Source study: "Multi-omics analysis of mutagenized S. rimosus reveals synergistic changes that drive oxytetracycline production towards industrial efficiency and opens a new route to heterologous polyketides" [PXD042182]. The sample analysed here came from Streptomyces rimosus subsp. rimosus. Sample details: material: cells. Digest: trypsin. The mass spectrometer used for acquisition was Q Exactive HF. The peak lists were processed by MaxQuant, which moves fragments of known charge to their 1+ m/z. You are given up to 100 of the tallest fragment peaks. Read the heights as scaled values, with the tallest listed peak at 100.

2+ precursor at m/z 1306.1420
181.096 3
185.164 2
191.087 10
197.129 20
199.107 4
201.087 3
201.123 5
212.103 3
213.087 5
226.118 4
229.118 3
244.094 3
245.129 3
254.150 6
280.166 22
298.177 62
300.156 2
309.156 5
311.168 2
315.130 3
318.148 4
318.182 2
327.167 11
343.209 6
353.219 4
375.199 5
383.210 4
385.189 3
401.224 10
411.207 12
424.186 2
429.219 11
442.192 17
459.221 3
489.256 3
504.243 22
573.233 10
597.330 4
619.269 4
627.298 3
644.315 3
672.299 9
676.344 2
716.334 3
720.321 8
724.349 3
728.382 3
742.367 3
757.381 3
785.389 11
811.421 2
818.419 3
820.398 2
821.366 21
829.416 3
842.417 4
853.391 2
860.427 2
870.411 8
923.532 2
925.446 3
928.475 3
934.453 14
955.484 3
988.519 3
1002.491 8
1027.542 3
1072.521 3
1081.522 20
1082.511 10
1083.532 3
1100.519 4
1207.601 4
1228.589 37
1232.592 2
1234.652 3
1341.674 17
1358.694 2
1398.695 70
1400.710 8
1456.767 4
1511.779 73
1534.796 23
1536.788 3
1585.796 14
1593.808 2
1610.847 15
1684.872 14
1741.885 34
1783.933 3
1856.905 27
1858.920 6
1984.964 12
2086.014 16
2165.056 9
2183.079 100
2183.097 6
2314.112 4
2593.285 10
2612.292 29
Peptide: PVTMPTQDMVLGLFFLTTDEAER
Probability: 99%
Mods: none | Chemical formula: C116H183N27O37S2 | Taxon: Streptomyces rimosus | Measured neutral mass: 2610.269 Da
Annotated peaks:
181.096	int PT-H2O
197.129	b2+
199.107	int PT
201.087	int EA
201.123	int VT
244.094	int QD
280.166	b3-H2O+
298.177	b3+
309.156	int PTQ-H2O
318.182	int GLF
327.167	int PTQ
375.199	y3+
401.224	a4+
411.207	b4-H2O+
429.219	b4+
442.192	int PTQD
504.243	y4+
573.233	int PTQDM
619.269	y5+
720.321	y6+
821.366	y7+
870.411	b8+
934.453	y8+
1072.521	a10+
1081.522	y9+
1082.511	b10-H2O+
1083.532	y19-NH3++
1100.519	b10+
1228.589	y10+
1341.674	y11+
1398.695	y12+
1511.779	y13+
1593.808	y14-NH3+
1610.847	y14+
1741.885	y15+
1856.905	y16+
1984.964	y17+
2086.014	y18+
2165.056	y19-H2O+
2183.079	y19+
2314.112	y20+